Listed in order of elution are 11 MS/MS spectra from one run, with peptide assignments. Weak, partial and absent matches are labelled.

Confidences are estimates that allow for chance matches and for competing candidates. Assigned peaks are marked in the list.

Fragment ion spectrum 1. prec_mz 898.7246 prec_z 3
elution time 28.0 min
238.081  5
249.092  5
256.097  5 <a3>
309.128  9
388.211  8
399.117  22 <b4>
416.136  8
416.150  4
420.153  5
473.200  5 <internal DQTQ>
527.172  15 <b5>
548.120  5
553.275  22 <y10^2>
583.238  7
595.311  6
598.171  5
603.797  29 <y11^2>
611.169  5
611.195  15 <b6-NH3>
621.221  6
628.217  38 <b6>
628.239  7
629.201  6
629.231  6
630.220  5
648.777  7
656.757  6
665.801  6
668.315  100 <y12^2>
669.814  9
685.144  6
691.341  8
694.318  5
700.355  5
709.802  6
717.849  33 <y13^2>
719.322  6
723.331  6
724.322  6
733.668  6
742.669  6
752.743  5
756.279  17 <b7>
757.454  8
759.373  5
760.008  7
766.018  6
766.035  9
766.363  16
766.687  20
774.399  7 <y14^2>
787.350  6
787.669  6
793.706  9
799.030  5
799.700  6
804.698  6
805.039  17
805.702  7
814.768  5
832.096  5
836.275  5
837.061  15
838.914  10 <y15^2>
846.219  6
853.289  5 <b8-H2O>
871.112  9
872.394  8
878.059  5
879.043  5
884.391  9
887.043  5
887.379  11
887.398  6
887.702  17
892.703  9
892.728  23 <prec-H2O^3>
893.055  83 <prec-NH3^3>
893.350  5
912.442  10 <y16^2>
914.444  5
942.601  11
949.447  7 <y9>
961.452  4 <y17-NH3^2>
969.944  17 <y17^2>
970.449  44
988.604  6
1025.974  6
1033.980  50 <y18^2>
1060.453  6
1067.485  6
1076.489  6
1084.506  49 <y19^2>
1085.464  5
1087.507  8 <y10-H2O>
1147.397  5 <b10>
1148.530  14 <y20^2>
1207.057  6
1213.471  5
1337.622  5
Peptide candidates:
1. N[Ammonia-loss]GEDQTQDM[Oxidation]ELVETRPSGDGNFQK (prob. 70%)

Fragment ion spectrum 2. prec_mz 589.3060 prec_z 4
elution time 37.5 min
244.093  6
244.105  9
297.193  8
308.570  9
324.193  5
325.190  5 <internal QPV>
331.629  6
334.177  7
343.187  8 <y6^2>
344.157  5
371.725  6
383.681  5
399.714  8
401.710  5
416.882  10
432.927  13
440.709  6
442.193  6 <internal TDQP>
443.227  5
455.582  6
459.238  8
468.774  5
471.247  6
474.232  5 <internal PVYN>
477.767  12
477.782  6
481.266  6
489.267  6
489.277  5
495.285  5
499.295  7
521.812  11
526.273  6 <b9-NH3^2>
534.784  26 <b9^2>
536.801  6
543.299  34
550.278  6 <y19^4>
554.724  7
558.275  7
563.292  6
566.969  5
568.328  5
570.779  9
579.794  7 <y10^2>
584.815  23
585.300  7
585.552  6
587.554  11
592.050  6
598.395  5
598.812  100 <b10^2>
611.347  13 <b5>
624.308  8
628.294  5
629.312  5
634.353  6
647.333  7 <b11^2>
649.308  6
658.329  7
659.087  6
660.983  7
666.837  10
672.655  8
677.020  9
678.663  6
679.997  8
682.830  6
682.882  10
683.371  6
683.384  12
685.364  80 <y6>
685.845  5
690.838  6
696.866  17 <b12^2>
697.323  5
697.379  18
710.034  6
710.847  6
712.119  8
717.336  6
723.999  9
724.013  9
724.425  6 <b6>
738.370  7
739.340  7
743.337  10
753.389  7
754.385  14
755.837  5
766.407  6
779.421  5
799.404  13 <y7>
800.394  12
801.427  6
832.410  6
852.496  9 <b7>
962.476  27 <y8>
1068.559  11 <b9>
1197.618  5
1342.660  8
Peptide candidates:
1. RGHLFLQTDQPVYNPGQQ[Deamidated]VR (prob. 50%)
2. RGHLFLQTDQPVYNPGQ[Deamidated]QVR (prob. 40%)
Too few site-determining ions to place the modification firmly.
Protein: Complement component 4A (C4A, A0AAA9S3H4); Taxon: Bos taurus

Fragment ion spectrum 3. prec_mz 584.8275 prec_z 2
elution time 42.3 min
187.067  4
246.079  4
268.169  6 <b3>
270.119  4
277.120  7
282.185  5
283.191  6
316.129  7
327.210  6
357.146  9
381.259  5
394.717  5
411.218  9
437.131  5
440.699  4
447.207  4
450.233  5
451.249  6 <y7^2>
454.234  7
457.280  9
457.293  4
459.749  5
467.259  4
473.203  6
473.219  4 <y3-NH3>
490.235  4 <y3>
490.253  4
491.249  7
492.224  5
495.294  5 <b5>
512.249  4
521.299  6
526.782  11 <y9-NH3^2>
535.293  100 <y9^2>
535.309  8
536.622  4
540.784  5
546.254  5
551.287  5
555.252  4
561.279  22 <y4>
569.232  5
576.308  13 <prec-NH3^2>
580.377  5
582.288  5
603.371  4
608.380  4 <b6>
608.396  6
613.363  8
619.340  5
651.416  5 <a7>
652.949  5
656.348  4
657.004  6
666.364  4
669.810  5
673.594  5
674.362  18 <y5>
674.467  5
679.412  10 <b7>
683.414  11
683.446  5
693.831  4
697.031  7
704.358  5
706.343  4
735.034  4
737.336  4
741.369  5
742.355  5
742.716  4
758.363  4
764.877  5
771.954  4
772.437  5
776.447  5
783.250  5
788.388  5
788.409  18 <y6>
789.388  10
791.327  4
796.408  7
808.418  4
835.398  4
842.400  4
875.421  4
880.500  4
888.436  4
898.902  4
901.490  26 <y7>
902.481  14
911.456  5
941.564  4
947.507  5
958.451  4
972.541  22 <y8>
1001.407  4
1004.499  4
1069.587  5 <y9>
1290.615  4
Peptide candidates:
1. VPALNLAPW[Dioxidation]R (prob. 85%)
Calculated monoisotopic mass: 1167.6400 Da; Matched intensity: 39%; Protein: Myeloperoxidase (MPO, A6QPT4); Taxon: Bos taurus; Residues whose order the peaks leave open: P8-R10

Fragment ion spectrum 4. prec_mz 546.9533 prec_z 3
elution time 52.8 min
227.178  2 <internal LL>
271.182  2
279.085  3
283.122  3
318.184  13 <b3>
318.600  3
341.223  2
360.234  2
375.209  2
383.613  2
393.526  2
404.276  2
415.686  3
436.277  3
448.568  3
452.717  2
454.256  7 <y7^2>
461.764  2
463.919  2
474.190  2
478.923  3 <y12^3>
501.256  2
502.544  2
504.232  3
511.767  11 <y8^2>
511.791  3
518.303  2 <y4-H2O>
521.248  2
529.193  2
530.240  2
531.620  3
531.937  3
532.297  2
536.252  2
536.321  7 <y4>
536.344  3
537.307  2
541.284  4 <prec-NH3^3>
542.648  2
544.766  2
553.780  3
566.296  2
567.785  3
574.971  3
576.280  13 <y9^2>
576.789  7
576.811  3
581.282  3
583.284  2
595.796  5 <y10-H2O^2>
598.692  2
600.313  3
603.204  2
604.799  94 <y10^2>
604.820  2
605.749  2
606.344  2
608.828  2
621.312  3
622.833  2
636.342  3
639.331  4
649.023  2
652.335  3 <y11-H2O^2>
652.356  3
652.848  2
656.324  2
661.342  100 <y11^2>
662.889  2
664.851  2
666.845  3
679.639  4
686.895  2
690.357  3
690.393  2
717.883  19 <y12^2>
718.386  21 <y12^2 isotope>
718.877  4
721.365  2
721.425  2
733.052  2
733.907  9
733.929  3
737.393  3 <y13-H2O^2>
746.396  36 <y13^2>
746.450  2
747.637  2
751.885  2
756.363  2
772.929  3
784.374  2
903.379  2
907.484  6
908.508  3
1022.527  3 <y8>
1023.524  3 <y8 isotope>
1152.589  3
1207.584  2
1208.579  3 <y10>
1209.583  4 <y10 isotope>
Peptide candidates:
1. FGLLGEDGEK[Carbamidomethyl]TFLR (prob. 70%)
2. FGLLGEDGE[Carbamidomethyl]KTFLR (prob. 5%)
Too few site-determining ions to place the modification firmly.

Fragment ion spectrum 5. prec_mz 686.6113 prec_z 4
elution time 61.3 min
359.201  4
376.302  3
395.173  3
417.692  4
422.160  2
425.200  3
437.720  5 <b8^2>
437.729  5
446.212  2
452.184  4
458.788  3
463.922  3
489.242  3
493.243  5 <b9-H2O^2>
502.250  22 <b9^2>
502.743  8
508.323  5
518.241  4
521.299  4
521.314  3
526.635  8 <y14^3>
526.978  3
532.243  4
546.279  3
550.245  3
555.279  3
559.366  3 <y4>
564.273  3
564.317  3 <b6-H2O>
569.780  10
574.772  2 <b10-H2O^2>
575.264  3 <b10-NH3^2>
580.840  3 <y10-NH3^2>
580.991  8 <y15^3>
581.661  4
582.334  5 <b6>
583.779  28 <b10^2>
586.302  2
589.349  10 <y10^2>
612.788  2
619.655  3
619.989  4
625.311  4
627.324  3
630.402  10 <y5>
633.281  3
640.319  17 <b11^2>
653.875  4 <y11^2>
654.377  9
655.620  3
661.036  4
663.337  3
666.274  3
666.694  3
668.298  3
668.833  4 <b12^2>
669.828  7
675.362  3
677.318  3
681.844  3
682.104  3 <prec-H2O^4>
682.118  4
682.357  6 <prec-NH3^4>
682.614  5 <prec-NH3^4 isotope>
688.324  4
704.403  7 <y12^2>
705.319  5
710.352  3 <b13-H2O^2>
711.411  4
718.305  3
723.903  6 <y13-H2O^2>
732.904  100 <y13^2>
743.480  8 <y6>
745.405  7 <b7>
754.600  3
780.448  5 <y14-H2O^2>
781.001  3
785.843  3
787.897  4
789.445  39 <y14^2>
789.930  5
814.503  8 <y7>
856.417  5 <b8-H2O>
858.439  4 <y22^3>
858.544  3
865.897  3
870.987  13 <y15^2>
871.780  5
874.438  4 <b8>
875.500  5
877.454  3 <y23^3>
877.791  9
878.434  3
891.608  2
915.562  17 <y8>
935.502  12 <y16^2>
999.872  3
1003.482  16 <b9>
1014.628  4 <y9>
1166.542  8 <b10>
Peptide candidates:
1. LGGRPTYEEYLGTEYVTAIANLK[Carbamidomethyl]K (prob. 65%)
2. LGGRPTYEEYLGTEYVTAIANLKK[Carbamidomethyl] (prob. 5%)
Too few site-determining ions to place the modification firmly.

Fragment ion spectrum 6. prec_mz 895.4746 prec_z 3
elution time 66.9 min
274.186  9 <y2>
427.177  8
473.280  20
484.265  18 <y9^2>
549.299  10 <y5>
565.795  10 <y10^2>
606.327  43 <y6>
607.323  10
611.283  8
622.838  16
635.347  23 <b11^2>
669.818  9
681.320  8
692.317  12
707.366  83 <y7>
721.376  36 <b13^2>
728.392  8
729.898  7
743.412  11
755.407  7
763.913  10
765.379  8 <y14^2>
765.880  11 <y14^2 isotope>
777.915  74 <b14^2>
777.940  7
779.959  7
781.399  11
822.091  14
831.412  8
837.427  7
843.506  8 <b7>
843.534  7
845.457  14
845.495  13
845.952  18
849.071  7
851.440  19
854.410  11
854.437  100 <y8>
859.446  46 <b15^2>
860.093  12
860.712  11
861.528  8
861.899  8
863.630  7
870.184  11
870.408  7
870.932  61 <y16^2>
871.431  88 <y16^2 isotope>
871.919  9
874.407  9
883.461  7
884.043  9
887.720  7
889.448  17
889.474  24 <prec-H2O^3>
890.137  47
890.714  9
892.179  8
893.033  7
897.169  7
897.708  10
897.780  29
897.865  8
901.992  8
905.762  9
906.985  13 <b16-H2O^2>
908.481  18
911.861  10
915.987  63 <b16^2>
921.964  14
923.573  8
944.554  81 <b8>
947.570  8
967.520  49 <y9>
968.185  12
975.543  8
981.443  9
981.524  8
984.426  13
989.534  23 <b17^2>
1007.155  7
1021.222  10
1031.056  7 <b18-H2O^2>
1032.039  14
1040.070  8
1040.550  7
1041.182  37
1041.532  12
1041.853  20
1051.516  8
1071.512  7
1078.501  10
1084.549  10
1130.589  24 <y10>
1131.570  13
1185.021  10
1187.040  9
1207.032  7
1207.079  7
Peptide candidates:
1. VTLRPYLTPNNN[Deamidated]GLYIFTGSSTVR (prob. 95%)
Calculated monoisotopic mass: 2683.3970 Da; Matched intensity: 52%; Protein: Aminopeptidase N (ANPEP, P79098); Taxon: Bos taurus; Residues whose order the peaks leave open: V1-L7, P9-N10, N12-G13, S20-T22, V23-R24

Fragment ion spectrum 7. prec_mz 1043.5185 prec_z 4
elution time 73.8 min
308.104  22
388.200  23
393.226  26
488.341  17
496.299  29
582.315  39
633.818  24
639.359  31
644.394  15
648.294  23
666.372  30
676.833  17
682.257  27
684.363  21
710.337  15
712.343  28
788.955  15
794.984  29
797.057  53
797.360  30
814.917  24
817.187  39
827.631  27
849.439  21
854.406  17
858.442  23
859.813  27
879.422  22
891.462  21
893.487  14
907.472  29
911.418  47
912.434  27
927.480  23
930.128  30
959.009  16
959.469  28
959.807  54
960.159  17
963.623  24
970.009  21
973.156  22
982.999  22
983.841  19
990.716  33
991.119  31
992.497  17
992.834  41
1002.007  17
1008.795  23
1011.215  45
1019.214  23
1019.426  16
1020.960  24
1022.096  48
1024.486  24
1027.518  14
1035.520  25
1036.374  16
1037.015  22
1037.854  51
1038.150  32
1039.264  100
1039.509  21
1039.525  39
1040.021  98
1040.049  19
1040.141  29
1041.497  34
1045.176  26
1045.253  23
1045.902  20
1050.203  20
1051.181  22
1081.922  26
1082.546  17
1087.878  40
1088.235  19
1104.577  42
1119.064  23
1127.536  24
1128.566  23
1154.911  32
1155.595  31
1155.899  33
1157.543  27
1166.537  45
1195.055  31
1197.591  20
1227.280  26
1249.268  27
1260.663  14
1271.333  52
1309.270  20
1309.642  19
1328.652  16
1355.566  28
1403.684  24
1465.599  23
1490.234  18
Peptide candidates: no reliable match

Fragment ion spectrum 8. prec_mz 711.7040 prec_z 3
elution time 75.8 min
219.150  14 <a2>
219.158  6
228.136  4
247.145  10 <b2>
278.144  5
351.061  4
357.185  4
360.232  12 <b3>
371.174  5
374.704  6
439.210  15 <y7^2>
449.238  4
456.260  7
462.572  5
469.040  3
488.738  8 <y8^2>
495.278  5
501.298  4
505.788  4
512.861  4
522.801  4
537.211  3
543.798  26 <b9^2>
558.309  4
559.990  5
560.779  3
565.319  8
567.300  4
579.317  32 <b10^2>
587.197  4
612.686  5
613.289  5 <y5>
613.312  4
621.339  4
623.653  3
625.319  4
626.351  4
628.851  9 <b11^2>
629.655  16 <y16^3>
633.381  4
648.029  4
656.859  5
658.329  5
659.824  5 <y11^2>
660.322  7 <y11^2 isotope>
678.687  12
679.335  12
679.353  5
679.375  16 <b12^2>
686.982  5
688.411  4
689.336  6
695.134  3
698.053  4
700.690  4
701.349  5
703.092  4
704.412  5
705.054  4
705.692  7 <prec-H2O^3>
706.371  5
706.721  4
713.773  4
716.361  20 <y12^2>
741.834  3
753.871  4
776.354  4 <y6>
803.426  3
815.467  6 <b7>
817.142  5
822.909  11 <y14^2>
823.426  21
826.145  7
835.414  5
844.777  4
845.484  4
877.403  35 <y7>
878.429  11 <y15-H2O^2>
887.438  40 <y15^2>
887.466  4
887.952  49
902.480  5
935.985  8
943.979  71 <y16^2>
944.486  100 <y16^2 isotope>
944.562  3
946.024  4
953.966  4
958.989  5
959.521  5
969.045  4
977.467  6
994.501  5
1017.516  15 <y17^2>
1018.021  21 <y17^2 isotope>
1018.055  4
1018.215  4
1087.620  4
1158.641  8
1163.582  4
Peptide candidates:
1. VFLENVIRDAVTYT[Formyl]EHAK (prob. 35%)
2. VFLENVLRDAVTYT[Formyl]EHAK (prob. 35%)
3. VFLENVIRDAVTYTEHAK[Formyl] (prob. 15%)

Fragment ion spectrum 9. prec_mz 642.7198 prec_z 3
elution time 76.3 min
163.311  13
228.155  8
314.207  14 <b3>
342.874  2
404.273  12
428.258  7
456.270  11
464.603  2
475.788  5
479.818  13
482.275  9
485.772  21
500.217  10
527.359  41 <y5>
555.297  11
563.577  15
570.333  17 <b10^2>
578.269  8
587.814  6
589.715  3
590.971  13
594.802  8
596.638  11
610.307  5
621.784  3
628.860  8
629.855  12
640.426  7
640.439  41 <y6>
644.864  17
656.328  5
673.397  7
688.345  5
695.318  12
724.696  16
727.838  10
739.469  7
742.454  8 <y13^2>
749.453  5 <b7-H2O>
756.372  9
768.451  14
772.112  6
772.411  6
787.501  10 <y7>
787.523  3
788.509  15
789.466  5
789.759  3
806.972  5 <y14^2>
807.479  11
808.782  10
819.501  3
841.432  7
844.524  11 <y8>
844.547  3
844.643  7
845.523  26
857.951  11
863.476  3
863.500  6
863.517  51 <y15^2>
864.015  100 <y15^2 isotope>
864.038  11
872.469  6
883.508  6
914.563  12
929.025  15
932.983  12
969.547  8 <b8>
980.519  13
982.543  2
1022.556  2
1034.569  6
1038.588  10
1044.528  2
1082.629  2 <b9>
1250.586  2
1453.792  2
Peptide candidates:
1. TVIEKPVW[Oxidation]LGFLGPIIK (prob. 75%)

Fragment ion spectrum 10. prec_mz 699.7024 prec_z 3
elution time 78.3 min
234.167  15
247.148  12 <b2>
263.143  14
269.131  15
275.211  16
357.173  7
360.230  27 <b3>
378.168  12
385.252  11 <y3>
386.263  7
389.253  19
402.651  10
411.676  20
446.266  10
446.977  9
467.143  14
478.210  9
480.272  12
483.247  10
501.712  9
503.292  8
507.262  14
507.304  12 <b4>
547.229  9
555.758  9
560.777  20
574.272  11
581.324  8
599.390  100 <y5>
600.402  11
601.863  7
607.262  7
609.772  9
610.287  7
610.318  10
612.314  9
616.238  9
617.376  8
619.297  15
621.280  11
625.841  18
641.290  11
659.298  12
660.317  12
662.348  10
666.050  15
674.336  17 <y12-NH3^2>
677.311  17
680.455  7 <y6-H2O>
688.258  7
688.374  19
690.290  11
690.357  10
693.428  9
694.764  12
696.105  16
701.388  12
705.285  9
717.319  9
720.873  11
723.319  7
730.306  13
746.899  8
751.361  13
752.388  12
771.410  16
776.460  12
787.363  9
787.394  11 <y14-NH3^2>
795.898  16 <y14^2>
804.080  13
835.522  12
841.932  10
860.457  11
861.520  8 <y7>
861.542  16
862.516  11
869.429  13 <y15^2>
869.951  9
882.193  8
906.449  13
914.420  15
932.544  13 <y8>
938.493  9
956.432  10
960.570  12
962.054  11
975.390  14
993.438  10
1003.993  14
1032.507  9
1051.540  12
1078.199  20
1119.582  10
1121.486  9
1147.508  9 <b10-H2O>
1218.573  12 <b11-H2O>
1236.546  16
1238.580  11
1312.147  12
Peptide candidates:
1. VFIFPEQ[Deamidated]SDTAYVTLIPR (prob. 60%)

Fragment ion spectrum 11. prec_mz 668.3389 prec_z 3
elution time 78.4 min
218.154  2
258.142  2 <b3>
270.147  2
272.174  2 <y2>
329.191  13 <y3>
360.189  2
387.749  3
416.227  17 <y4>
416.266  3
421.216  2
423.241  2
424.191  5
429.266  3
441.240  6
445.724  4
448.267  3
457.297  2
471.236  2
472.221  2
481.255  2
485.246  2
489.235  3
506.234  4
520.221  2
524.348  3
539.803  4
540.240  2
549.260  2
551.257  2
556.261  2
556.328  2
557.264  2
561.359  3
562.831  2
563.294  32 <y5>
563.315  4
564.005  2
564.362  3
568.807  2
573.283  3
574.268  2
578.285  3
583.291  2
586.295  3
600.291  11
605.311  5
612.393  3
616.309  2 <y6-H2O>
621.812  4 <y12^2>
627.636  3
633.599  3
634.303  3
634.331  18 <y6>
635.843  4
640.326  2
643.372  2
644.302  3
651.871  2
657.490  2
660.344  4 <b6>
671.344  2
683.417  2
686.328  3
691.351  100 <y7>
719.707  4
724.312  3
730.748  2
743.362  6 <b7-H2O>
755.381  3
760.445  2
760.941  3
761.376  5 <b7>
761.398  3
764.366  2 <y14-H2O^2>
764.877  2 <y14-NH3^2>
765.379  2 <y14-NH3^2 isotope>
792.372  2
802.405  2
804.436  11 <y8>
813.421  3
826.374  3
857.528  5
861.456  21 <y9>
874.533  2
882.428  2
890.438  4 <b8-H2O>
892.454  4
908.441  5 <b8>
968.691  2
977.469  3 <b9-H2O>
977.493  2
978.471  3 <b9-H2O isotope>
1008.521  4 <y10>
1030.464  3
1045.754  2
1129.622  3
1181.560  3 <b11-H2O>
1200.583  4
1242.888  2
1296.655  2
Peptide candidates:
1. VASSLW[Oxidation]TFSFGLGAFSGPR (prob. 60%)

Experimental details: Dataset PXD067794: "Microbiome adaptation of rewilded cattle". This one is from Bos taurus. Recorded for this sample: material: feces; setting: rewilded free-ranging herd, forest and coastal foraging; extract: microbial cell protein, in-gel tryptic digest. Proteins were subjected to digestion with trypsin. Acquisition was done on timsTOF Pro.